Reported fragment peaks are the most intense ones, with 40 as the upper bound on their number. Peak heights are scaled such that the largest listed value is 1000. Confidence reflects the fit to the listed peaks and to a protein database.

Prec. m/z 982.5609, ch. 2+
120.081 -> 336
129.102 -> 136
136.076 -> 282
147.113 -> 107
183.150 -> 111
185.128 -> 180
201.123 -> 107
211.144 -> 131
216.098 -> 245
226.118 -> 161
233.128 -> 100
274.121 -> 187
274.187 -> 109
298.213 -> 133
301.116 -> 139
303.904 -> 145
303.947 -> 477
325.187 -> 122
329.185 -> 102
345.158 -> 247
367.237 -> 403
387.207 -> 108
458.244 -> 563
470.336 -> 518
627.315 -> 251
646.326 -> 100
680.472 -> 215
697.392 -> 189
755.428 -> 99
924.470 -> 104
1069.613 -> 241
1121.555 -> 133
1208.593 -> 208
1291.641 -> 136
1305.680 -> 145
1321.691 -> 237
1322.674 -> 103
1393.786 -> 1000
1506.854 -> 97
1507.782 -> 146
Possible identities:
1. IALC[Carbamidomethyl]LPNIC[Carbamidomethyl]TQPIPLLK (confidence 0.99)
Formula: C89H154N22O23S2
Calculated mass: 1963.0999 Da
Mass error: +3.8 ppm
Intensity explained: 44%
Bond coverage: 8 of 16
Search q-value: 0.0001
Source protein: Poly(ADP-ribose) glycohydrolase (Parg, O88622)
Location: 593-609
Observed mass: 1963.107 Da
Fragment matches:
120.081 -> 336 ?
129.102 -> 136 y1-H2O
136.076 -> 282 ?
147.113 -> 107 y1
183.150 -> 111 ?
185.128 -> 180 b2
201.123 -> 107 ?
211.144 -> 131 ?
216.098 -> 245 ?
226.118 -> 161 ?
233.128 -> 100 ?
274.121 -> 187 ?
274.187 -> 109 ?
298.213 -> 133 b3
301.116 -> 139 ?
303.904 -> 145 ?
303.947 -> 477 ?
325.187 -> 122 int. LPN
329.185 -> 102 ?
345.158 -> 247 int. ALC[Carbamidomethyl]
367.237 -> 403 ?
387.207 -> 108 int. LC[Carbamidomethyl]L
458.244 -> 563 b4
470.336 -> 518 y4
627.315 -> 251 ?
646.326 -> 100 ?
680.472 -> 215 y6
697.392 -> 189 y12^2
755.428 -> 99 ?
924.470 -> 104 ?
1069.613 -> 241 y9
1121.555 -> 133 ?
1208.593 -> 208 ?
1291.641 -> 136 ?
1305.680 -> 145 ?
1321.691 -> 237 ?
1322.674 -> 103 ?
1393.786 -> 1000 y12
1506.854 -> 97 ?
1507.782 -> 146 ?

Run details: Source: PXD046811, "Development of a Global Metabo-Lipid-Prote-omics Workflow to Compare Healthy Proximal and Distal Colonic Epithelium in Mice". The sample is from Mus musculus. Cleavage enzyme: trypsin. Spectra from Q Exactive HF-X, fragmentation method HCD.